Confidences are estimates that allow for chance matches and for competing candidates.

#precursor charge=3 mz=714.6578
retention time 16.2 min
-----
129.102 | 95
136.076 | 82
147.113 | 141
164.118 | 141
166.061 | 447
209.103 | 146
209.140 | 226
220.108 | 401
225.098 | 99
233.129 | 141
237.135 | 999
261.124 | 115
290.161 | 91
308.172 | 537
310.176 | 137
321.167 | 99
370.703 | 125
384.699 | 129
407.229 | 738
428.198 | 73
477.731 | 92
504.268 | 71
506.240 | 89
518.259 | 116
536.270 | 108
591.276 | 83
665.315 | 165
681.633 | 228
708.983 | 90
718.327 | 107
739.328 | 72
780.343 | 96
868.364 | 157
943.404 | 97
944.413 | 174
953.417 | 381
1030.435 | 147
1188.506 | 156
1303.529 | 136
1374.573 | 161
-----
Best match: VHAVHSHADGTSYDEEPYK (near certain, 99%)
PTMs: none
Elemental formula: C93H132N26O33
Theoretical neutral mass: 2140.9450 Da
Precursor mass error: +3.1 ppm
Matched intensity: 81%
Backbone bonds with an ion: 15 of 18
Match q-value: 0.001
Protein: Dolichyl-diphosphooligosaccharide--protein glycosyltransferase subunit WBP1 (WBP1, P33767)
Residues: 267-285
Termini: one end was not made by the enzyme
Assigned peaks: y1-H2O (129.102) | Imm-Y (136.076) | y1 (147.113) | internal-HA (209.103) | a2 (209.140) | internal-HS (225.098) | internal-PY-CO (233.129) | b2 (237.135) | internal-PY (261.124) | b3-H2O (290.161) | b3 (308.172) | y2 (310.176) | b7++ (384.699) | y3 (407.229) | b9++ (477.731) | b10++ (506.240) | y4-H2O (518.259) | y4 (536.270) | b12-H2O++ (591.276) | y5 (665.315) | y18+++ (681.633) | prec-NH3+++ (708.983) | b14++ (739.328) | y6 (780.343) | b16++ (868.364) | y7 (943.404) | y17-H2O++ (944.413) | y17++ (953.417) | y8 (1030.435) | y10 (1188.506) | y11 (1303.529) | y12 (1374.573)

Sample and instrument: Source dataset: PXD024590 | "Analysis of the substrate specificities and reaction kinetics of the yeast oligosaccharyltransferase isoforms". Species sampled: Saccharomyces cerevisiae. Immunopurified OST complexes (Ost4-1D4 tag) digested by FASP with trypsin; for site occupancy, peptides deglycosylated with EndoH; C18 ZipTip desalting; nanoLC C18 on Q Exactive, HCD data-dependent MS/MS (400–2000 m/z for occupancy, 800–2000 m/z for glycoprofiling). Conditions of this sample: strain: BY4742 derivative; material: purified oligosaccharyltransferase complex; genotype: OST3 complex only (ost6 deletion, OST3 overexpression, OST4-1D4 tag); extract: tryptic peptides, EndoH deglycosylated. Cleavage enzyme: trypsin. For these measurements the instrument was Q Exactive and fragmentation was done by HCD.